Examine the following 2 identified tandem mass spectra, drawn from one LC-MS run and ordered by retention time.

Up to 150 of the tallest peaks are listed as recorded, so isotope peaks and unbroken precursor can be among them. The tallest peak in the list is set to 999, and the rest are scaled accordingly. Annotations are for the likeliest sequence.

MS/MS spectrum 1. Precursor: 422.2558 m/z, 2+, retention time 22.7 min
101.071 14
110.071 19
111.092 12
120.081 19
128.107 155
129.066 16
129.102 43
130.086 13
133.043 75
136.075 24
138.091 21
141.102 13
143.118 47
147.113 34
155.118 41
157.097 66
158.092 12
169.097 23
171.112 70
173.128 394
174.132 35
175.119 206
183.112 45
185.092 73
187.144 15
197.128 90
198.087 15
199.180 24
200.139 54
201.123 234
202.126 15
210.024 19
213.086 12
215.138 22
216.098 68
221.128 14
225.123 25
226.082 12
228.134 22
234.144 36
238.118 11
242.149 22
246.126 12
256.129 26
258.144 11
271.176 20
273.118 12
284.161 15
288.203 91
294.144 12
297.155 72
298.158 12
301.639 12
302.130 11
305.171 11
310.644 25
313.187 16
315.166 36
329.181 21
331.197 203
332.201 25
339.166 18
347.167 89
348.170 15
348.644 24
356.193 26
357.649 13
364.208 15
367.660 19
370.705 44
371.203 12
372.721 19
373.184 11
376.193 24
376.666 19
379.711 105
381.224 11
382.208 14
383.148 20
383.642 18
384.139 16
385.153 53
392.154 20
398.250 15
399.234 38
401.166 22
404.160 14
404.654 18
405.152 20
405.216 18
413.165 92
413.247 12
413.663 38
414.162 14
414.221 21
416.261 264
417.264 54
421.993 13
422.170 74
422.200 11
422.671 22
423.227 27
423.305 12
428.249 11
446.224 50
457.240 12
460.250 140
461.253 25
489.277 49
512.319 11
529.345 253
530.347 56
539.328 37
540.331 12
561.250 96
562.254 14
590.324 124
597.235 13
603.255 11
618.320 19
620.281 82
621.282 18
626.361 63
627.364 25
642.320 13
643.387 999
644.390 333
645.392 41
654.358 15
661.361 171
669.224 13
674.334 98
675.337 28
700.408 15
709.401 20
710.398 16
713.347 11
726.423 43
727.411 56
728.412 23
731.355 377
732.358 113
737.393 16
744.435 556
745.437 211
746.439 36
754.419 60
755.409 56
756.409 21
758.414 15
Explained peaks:
175.119 y(1) +R
288.203 y(2) +L
416.261 y(3) +Q
529.345 y(4) +I
643.387 y(5) +N
744.435 y(6) +T
372.721 y(6)^2
201.123 b(2) +VT
315.166 b(3) +N
428.249 b(4) +I
158.092 y(1)-NH3
271.176 y(2)-NH3
398.250 y(3)-H2O
399.234 y(3)-NH3
512.319 y(4)-NH3
626.361 y(5)-NH3
726.423 y(6)-H2O
727.411 y(6)-NH3
364.208 y(6)-NH3^2
183.112 b(2)-H2O
297.155 b(3)-H2O
173.128 a(2)
413.247 precursor-H2O^2
198.087 internal TN-H2O
200.139 internal NI-CO
216.098 internal TN
228.134 internal NI
242.149 internal IQ
329.181 internal TNI
356.193 internal NIQ
457.240 internal TNIQ
101.071 imm(Q)
174.132 a(2)+i
202.126 b(2)+i
298.158 b(3)-H2O+i
417.264 y(3)+i
530.347 y(4)+i
627.364 y(5)-NH3+i
644.390 y(5)+i
645.392 y(5)+2i
728.412 y(6)-NH3+i
745.437 y(6)+i
746.439 y(6)+2i
Suggested sequence: VTNIQLR (confidence 95%)
Theoretical neutral mass: 842.4974 Da; Share of listed intensity explained: 52%; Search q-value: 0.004

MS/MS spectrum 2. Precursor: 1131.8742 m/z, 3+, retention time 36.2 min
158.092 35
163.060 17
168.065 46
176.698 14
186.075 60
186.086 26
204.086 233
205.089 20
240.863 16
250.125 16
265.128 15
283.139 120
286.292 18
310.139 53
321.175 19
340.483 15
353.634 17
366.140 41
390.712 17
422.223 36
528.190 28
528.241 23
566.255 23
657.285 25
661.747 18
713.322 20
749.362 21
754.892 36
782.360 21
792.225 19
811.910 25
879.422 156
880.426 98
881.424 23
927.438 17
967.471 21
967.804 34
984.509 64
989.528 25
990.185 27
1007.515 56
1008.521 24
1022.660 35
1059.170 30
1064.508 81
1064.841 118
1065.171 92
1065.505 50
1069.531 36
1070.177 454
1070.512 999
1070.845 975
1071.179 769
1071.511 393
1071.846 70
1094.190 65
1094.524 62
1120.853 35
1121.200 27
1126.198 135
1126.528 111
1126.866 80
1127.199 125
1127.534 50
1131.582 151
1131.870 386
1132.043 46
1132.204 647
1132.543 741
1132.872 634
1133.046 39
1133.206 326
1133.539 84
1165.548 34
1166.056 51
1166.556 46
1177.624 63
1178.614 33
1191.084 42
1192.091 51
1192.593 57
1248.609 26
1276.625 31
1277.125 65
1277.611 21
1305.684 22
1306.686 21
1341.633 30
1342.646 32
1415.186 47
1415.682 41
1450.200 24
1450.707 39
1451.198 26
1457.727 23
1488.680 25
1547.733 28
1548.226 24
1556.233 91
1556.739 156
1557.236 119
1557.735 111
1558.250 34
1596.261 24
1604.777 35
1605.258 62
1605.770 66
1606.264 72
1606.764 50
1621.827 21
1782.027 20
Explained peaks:
321.175 y(3) +SSK
422.223 y(4) +T
782.360 y(7) +C[+57.0215]SI
879.422 y(8) +P
1007.515 y(9) +K
1177.624 y(11) +GL
1305.684 y(12) +Q
1621.827 y(15) +NTT
1069.531 y(20)^2
1191.084 y(22)^2 +KD
1276.625 y(24)^2 +GN
1450.200 y(27)^2 +AFE
1556.233 y(29)^2 +PD
1604.777 y(30)^2 +P
1070.177 y(30)^3
186.086 b(2) +NA
283.139 b(3) +P
566.255 b(6) +PDA
713.322 b(7) +F
1547.733 y(29)-NH3^2
1596.261 y(30)-NH3^2
265.128 b(3)-H2O
158.092 a(2)
1126.198 precursor-NH3^3
1131.870 precursor^3
310.139 internal PPD
528.241 internal PPDAF
657.285 internal PPDAFE
880.426 y(8)+i
881.424 y(8)+2i
1008.521 y(9)+i
1070.512 y(30)^3+i
1070.845 y(30)^3+2i
1071.179 y(30)^3+3i
1126.528 precursor-NH3^3+i
1126.866 precursor-NH3^3+2i
1127.199 precursor-NH3^3+3i
1132.204 precursor^3+i
1132.543 precursor^3+2i
1132.872 precursor^3+3i
1277.125 y(24)^2+i
1306.686 y(12)+i
1450.707 y(27)^2+i
1451.198 y(27)^2+2i
1548.226 y(29)-NH3^2+i
1556.739 y(29)^2+i
1557.236 y(29)^2+2i
1557.735 y(29)^2+3i
Suggested sequence: NAPPDAFEGNKDLC[+57.0215]GSVNTTQGLKPC[+57.0215]SITSSK (confidence 99%)
Theoretical neutral mass: 3392.5977 Da; Share of listed intensity explained: 69%; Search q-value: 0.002

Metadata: The sample material stems from Arabidopsis thaliana. Proteins were cut into peptides with trypsin. MS instrument: Orbitrap Fusion Lumos | fragmentation: HCD.